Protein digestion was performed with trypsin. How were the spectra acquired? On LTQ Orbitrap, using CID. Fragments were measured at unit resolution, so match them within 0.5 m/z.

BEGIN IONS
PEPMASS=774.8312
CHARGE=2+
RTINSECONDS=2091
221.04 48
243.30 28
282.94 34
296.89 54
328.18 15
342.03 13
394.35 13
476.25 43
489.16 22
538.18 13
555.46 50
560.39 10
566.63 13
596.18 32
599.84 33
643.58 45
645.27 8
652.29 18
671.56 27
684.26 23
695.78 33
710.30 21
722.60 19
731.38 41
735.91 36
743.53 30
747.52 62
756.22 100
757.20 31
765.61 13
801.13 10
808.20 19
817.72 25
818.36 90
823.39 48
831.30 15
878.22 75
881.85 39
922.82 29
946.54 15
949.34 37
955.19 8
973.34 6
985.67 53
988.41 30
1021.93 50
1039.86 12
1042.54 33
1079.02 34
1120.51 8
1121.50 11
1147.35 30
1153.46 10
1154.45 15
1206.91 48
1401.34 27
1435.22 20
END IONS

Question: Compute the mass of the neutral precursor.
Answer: 1547.648 Da = 2 × (m/z − 1.00728).

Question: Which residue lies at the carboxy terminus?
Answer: The residue is tyrosine (Y).

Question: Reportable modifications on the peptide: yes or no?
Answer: Yes. On the peptide: oxidation on M10.

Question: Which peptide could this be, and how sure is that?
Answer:
#1 NQVEEAFSTM(+15.99)DVY (confidence 99%)

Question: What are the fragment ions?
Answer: 243.30 is b(2) | 342.03 is b(3) | 731.38 is y(6) | 765.61 is parent-H2O++ | 818.36 is b(7) | 878.22 is y(7) | 949.34 is y(8) | 988.41 is b(9)-H2O | 1153.46 is b(10)

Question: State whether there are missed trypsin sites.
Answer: None present.